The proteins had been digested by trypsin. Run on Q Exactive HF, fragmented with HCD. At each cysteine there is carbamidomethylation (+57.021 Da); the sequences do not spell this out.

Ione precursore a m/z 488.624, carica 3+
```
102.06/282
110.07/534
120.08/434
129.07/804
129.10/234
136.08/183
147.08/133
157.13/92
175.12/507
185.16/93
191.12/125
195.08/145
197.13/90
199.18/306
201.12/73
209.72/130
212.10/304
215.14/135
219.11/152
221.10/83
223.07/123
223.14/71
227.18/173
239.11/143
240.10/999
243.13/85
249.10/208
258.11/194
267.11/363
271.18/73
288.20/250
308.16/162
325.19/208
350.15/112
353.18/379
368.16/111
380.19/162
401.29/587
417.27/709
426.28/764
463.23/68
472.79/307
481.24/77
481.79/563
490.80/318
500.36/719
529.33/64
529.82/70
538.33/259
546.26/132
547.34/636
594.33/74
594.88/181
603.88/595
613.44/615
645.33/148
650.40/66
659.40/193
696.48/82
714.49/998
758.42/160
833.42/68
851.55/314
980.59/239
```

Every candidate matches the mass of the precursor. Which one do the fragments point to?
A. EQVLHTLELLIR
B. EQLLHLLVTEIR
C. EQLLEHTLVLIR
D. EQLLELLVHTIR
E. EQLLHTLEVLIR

C, EQLLEHTLVLIR.

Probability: 0.99
Matched peaks: b2-H2O 240.10; y6 714.49; y7^2+ 426.28; y4 500.36; y7-H2O^2+ 417.27; y9^2+ 547.34; y5 613.44; y10^2+ 603.88; y3 401.29; y8-H2O^2+ 481.79; H immonium 110.07; y1 175.12; b3-H2O 353.18; internal EH 267.11; y8^2+ 490.80; y7 851.55; internal LL-CO 199.18; a1 102.06; y9-H2O^2+ 538.33; y2 288.20; y8 980.59; internal EH-H2O 249.10; b2 258.11; y11-NH3^2+ 659.40; y10-H2O^2+ 594.88; internal LL 227.18; internal LEH 380.19; internal HT 239.11; internal TL 215.14; internal EHT-H2O 350.15; internal EHT 368.16; internal TL-H2O 197.13; internal LE 243.13; internal HT-H2O 221.10; y6-H2O 696.48; internal LEHT 481.24; y2-NH3 271.18; b7-H2O 833.42